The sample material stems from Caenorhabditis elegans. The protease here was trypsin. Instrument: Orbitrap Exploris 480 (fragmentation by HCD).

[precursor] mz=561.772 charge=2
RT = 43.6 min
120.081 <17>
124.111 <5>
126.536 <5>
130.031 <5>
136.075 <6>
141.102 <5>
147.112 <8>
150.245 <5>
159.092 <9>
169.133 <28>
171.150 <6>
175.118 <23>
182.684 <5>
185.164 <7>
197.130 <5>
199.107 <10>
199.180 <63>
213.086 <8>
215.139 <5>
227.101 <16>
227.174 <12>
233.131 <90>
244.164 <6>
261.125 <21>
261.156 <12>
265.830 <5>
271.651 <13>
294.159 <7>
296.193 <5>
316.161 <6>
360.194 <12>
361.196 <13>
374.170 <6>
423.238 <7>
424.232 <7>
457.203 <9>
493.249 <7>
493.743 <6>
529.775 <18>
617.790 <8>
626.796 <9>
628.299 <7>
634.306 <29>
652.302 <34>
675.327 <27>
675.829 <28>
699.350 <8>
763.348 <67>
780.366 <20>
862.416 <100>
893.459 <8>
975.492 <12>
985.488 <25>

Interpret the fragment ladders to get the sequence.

The neutral mass of the precursor (m/z 561.772, 2+) is 1121.529 Da.

y series, reading in from the C-terminus, initial value water plus a proton (19.018):
y1 175.118: +156.100 = R
y2 361.196: +186.078 = W
y4 634.306: +273.110 = a gap consistent with C(+57.02) + L/I, or S + W
y5 763.348: +129.042 = E
y6 862.416: +99.068 = V
y7 975.492: +113.076 = L/I
Gap from the last y ion to MH+: 147.04 = M(+15.99)

Series: b; read from: N-terminus; start: a proton (1.007):
b2 261.125: +260.118 = a gap consistent with L/I + M(+15.99), or P + Y
b3 360.194: +99.069 = V

Putting the steps together: M(ox)LVE{273.110}WR. This is not a full sequence. Each L may be isoleucine.

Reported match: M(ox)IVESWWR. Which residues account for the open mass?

SW weighs 273.111, for the gap of 273.110.
Total: 1121.533 Da calculated, 1121.529 Da from the precursor.

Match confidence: almost certain, 99%
Assigned peaks: {"y1": 175.118, "y2": 361.196, "y4": 634.306, "y5": 763.348, "y6": 862.416, "y7": 975.492, "b2": 261.125, "b3": 360.194, "b3-CH4SO": 296.193, "a2": 233.131, "precursor-CH4SO^2": 529.775, "immonium W": 159.092}